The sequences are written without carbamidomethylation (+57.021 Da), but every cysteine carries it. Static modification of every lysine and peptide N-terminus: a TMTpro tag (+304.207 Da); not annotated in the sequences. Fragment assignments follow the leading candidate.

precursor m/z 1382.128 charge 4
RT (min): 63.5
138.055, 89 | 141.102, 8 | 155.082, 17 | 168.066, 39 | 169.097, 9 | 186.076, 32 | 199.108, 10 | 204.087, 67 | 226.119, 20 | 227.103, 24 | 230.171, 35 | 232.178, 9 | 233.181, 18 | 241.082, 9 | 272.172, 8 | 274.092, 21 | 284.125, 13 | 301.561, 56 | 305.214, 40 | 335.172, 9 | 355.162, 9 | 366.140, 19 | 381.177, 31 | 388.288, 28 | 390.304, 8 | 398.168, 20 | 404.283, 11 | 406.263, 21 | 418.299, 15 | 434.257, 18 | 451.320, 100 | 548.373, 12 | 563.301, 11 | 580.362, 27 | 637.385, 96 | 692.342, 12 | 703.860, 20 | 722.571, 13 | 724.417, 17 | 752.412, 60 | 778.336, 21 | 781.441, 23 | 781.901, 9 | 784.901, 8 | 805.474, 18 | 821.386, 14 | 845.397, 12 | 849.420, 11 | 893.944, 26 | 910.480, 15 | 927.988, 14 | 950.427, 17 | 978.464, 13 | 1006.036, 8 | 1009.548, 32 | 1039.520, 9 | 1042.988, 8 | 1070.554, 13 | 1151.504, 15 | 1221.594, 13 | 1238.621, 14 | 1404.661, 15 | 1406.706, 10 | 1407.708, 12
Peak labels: y1 +K at 451.320; y2 +E at 580.362; y4 +GS at 724.417; y5 +G at 781.441; y6 +E at 910.480; y7 +E at 1039.520; y9 +QA at 1238.621; b1 +E at 434.257; b2 +E at 563.301; b3 +E at 692.342; b4 +E at 821.386; b5 +E at 950.427; b8²⁺ +GEK at 784.901; b9²⁺ +E at 849.420; b11²⁺ +EE at 978.464; b12²⁺ +E at 1042.988; y9-NH3 at 1221.594; y12-H3PO4²⁺ at 927.988; y14-H3PO4²⁺ at 1006.036; y15-H3PO4²⁺ at 1070.554; a1 at 406.263; intact tag at 305.214
Putative peptide: EEEEEGEKEEEEEGQEEEEEEDEGVKS(+79.97)DQAEEGGSEK - 90%
Mods: phosphorylation on S27 | Chemical formula: C197[13C]28H351N46[15N]8O103P | Intensity explained: 30% | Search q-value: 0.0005 | Protein: Neurofilament medium polypeptide (Nefm, P08553) | Location: 511-547 | Species: Mus musculus | Observed mass: 5524.483 Da | Stretches of unproven order: G6-K8, E13-D28, Q29-A30, G34-S35

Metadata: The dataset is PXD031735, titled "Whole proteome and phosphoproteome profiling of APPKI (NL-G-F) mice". Origin (species): Mus musculus. The sample: material: brain. The digestion used trypsin. The peptide ions were fragmented by HCD; the mass spectrometer was Q Exactive HF.